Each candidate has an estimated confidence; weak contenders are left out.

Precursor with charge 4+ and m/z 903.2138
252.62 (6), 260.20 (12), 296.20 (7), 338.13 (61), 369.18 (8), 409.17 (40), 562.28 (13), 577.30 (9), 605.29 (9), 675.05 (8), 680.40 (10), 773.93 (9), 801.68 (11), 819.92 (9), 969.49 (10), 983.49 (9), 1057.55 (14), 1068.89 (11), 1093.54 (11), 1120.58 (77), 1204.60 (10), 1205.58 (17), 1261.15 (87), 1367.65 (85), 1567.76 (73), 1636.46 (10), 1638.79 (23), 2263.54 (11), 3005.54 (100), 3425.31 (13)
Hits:
- (-17.03)-QEPAPVVEEKPAIESGTIIASIYFDFDKYEIK (very likely, 90%)
Modified residues: cyclisation to pyroglutamate on the N-terminus; Chemical formula: C168H253N35O53; Theoretical neutral mass: 3608.8178 Da; Precursor error: +2.3 ppm; Intensity explained: 63%; Measured neutral mass: 3608.826 Da; Order not shown by the fragments: Q1-P3, P5-V6, E8-S15, T17-I19, S21-I22, D25-D27, K28-E30, I31-K32
Interpreted peaks:
mz,ion
3005.54,y26
1367.65,y10
1567.76,y12
338.13,b3
409.17,b4
1638.79,y13
1057.55,y8
260.20,y2
969.49,y25+++
680.40,y5
1204.60,y9
577.30,a6
819.92,y13++
983.49,y16++
605.29,b6
675.05,y17+++
296.20,int PVV

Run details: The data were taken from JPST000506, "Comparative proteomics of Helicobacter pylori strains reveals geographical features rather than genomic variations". Sample conditions: organism: Helicobacter pylori. Digestion protease: trypsin.